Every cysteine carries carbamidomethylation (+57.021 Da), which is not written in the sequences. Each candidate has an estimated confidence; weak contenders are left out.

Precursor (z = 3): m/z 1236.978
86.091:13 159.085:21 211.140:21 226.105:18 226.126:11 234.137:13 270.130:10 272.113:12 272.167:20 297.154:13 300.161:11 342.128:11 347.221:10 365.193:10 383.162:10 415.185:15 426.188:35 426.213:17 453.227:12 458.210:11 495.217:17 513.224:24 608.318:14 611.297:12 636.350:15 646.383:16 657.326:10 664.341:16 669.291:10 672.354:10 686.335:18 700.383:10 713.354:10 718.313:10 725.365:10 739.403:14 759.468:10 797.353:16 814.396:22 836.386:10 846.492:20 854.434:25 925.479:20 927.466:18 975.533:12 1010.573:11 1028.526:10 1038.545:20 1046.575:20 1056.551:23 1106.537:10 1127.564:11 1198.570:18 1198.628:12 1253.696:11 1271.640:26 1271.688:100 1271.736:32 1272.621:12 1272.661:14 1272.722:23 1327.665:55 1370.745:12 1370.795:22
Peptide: KLGGDNTQLEAAEWLGLLGDEQVPQAESILDALSK (0.90)
Calculated monoisotopic mass: 3707.8894 Da | Explained intensity: 35% | Cleavages seen: 13 of 34 | Source protein: Alpha-aminoadipic semialdehyde synthase, mitochondrial (AASS, Q9UDR5)
Fragment annotation:
- 415.19: int LGDE
- 636.35: y(12)++
- 646.38: y(6)
- 664.34: b(13)++
- 686.34: b(7)
- 759.47: y(7)
- 814.40: b(8)
- 846.49: y(8)
- 975.53: y(9)
- 1046.58: y(10)
- 1056.55: b(10)
- 1127.56: b(11)
- 1198.63: b(12)
- 1253.70: y(12)-H2O
- 1271.69: y(12)
- 1327.67: b(13)
- 1370.75: y(13)

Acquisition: The biological material was derived from Homo sapiens. Sample conditions: strain: induced pluripotent stem cell line 606A1, passage 46; material: cell lysate. Peptides were generated by digestion with trypsin. Acquisition was done on TripleTOF 5600.